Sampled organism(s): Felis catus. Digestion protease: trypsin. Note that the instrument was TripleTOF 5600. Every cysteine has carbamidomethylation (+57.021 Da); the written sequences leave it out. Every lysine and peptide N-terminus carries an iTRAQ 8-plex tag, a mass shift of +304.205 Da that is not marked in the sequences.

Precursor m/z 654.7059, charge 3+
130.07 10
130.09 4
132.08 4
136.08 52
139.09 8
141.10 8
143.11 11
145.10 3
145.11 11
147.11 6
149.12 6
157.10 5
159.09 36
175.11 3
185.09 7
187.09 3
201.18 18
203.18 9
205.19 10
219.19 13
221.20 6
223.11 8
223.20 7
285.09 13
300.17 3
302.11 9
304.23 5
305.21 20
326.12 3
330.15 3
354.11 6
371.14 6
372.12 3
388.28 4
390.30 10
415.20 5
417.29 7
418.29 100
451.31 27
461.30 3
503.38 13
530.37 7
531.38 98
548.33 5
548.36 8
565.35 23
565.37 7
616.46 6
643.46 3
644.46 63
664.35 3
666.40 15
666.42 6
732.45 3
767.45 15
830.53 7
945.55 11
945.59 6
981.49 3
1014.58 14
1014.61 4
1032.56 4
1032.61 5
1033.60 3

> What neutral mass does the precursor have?
Using (m/z − 1.00728) × 3, the mass is 1961.096 Da.

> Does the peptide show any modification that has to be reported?
No modification to report.

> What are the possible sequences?
LIIWDSYTTNK (very high)

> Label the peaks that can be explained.
imm. Y = 136.08, imm. W = 159.09, int(IW) = 300.17, int(WD) = 302.11, cleaved tag = 305.21, a1 = 390.30, int(IWD) = 415.20, b1 = 418.29, y1 = 451.31, a2 = 503.38, b2 = 531.38, y2-17 = 548.33, y2 = 565.35, a3 = 616.46, b3 = 644.46, y3 = 666.40, y4 = 767.45, b4 = 830.53, b5 = 945.59, b6-18 = 1014.58, b6 = 1032.61

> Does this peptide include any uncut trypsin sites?
There are none.

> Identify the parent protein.
G protein subunit beta 1 (GNB1, A0ABI8AFA2), residues 79 to 89; number of other genes with the same peptide: 2.

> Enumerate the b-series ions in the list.
b1, b2, b3, b4, b5 and b6.